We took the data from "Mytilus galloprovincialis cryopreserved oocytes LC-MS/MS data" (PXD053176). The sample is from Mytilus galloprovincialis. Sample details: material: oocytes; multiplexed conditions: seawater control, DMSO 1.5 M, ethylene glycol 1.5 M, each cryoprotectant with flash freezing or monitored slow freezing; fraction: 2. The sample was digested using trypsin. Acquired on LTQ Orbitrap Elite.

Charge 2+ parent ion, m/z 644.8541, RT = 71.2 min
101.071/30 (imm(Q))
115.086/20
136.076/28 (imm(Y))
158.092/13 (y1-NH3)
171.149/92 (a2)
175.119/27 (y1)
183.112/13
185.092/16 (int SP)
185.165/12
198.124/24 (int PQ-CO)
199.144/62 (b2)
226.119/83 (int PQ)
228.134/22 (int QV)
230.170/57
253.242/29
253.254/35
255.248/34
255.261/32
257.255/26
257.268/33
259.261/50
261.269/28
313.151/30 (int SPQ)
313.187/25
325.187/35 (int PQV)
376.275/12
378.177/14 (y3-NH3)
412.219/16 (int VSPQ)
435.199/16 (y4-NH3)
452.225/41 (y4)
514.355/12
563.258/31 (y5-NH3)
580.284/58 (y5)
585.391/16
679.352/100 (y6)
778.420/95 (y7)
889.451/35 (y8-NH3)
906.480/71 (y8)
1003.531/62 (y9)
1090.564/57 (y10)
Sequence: VVSPQVVQGGYR
Estimated confidence: confident, 99%
Elemental formula: C57H93N17O17; Precursor mass error: +0.1 ppm; Protein: Uncharacterized protein (MGAL_10B016697, A0A8B6FPE6); Location: 115-126; Neutral mass: 1287.694 Da